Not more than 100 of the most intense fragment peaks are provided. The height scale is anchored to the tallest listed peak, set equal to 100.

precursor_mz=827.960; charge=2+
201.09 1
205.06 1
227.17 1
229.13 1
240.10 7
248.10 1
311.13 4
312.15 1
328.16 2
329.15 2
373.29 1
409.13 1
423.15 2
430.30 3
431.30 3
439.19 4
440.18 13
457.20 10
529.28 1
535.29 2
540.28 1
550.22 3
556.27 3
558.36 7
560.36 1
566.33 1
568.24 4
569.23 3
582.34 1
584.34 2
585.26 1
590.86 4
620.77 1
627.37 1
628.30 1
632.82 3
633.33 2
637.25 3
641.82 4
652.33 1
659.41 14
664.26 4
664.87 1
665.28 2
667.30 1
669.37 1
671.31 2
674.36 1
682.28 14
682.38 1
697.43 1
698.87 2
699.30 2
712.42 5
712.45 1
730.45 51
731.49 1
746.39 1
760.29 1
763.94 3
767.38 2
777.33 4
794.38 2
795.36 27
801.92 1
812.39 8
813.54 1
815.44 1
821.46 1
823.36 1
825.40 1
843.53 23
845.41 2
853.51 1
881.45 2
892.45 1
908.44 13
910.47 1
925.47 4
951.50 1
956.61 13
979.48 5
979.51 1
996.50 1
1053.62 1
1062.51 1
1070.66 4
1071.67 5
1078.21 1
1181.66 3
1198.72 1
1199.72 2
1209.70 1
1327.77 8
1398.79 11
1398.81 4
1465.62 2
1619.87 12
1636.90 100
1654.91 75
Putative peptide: QQAEQNLIATQGLIK - almost certain
PTMs: none; Formula: C71H123N21O24; Theoretical neutral mass: 1653.9050 Da; Intensity explained: 62%; Bonds covered: 11 of 14; Source protein: Outer membrane protein, cobalt-zinc-cadmium efflux system (SAMN05444388_11472, A0A1M5UNJ6); Protein positions: 315-329; Neutral mass: 1653.905 Da
Annotation:
* 373.29 = y3
* 430.30 = y4
* 558.36 = y5
* 659.41 = y6
* 730.45 = y7
* 843.53 = y8
* 956.61 = y9
* 1070.66 = y10
* 1198.72 = y11
* 1327.77 = y12
* 1398.79 = y13
* 328.16 = b3
* 457.20 = b4
* 585.26 = b5
* 699.30 = b6
* 812.39 = b7
* 925.47 = b8
* 996.50 = b9
* 712.42 = y7-18
* 1053.62 = y10-17
* 590.86 = y11-18(2+)
* 240.10 = b2-17
* 311.13 = b3-17
* 439.19 = b4-18
* 440.18 = b4-17
* 568.24 = b5-17
* 682.28 = b6-17
* 794.38 = b7-18
* 795.36 = b7-17
* 908.44 = b8-17
* 979.48 = b9-17
* 229.13 = a2
* 671.31 = a6
* 1654.91 = p
* 201.09 = internal-AE
* 227.17 = internal-LI
* 1071.67 = y10 13C
* 1199.72 = y11 13C

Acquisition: Sample: Flavobacterium johnsoniae. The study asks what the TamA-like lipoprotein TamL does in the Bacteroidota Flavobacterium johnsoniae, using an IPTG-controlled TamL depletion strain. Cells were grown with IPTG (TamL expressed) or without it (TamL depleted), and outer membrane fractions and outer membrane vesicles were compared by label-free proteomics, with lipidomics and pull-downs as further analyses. Experimental condition: medium: CYE medium. The digesting enzyme was trypsin. Instrument | timsTOF Pro.